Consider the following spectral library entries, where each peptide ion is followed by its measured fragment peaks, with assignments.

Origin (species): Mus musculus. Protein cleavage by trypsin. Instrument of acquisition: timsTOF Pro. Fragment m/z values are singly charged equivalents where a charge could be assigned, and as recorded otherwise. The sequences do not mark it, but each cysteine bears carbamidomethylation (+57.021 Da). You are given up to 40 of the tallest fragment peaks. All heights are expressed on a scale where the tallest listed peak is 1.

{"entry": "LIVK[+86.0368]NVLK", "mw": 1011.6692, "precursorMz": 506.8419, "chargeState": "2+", "mz_values": [227.176, 262.085, 326.184, 358.149, 375.170, 393.757, 425.251, 425.314, 428.254, 473.309, 474.243, 474.288, 474.790, 477.784, 527.322, 538.334, 540.376, 541.338, 637.404, 640.404, 674.443, 686.393, 687.440, 689.433, 737.460, 750.486, 751.502, 752.421, 753.489, 754.484, 768.499, 769.421, 786.510, 866.572, 899.594, 901.521, 910.594, 978.529, 1012.566, 1012.677], "intensity_values": [0.01, 0.04, 0.03, 0.02, 0.07, 0.08, 0.07, 0.01, 0.03, 0.02, 0.03, 0.01, 0.02, 0.01, 0.03, 0.13, 0.01, 0.02, 0.28, 0.04, 0.06, 0.02, 0.25, 0.01, 0.02, 0.17, 0.07, 0.01, 0.02, 0.02, 0.03, 0.01, 1.00, 0.01, 0.11, 0.01, 0.02, 0.02, 0.28, 0.26], "annotation": ["b2", "", "", "", "", "y6 2+", "", "", "int(VK[+86.0368]N)", "y4", "", "", "", "", "int(VK[+86.0368]NV)", "", "b4", "int(IVK[+86.0368]N)", "", "", "", "", "y5", "", "", "", "", "", "b6", "", "", "", "y6", "b7", "y7", "", "", "", "", "prec"]}
Reliability: probable, 90%